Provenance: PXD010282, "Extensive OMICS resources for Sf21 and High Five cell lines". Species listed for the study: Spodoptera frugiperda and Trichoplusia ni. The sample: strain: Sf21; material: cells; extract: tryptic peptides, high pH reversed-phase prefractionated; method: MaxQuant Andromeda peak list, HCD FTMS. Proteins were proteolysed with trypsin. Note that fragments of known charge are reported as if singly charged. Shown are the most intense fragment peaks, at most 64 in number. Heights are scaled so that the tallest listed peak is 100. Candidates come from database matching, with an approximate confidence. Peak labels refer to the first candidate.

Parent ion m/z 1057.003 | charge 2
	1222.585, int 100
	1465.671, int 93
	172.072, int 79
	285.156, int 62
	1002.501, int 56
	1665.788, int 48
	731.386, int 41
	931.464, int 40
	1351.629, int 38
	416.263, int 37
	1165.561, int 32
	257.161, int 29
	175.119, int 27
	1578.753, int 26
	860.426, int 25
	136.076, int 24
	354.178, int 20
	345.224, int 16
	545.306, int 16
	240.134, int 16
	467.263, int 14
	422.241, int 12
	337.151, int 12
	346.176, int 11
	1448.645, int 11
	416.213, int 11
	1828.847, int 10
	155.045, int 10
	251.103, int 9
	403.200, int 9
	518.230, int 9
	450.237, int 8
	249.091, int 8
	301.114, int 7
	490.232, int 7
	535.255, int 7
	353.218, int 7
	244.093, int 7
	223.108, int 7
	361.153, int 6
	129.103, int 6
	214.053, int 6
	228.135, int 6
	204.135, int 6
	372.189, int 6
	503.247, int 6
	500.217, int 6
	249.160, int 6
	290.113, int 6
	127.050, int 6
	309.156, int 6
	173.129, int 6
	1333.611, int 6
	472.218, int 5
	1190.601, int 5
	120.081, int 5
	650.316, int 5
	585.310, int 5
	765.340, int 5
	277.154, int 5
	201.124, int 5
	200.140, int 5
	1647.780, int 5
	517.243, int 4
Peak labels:
175.119  y1
345.224  y3
416.263  y4
545.306  y5
731.386  y6
860.426  y7
931.464  y8
1002.501  y9
1165.561  y10
1222.585  y11
1351.629  y12
1465.671  y13
1578.753  y14
1665.788  y15
1828.847  y16
172.072  b2
285.156  b3
535.255  b5
1333.611  y12-H2O
1448.645  y13-NH3
1647.780  y15-H2O
155.045  b2-NH3
517.243  b5-H2O
518.230  b5-NH3
257.161  a3
173.129  internal SI-CO
200.140  internal NI-CO
201.124  internal SI
223.108  internal YS-CO
228.135  internal NI
244.093  internal NE
249.160  internal IY-CO
251.103  internal YS
277.154  internal IY
301.114  internal NEG
136.076  immonium Y
ID: GNIYSINEGYAAEWEAGLR
ID confidence: 99%
Next best: nothing close
Theoretical neutral mass: 2111.9912 Da
Share of listed intensity explained: 80%
Precursor neutral mass: 2111.991 Da
Residues the ladder does not order: G1-N2, G17-L18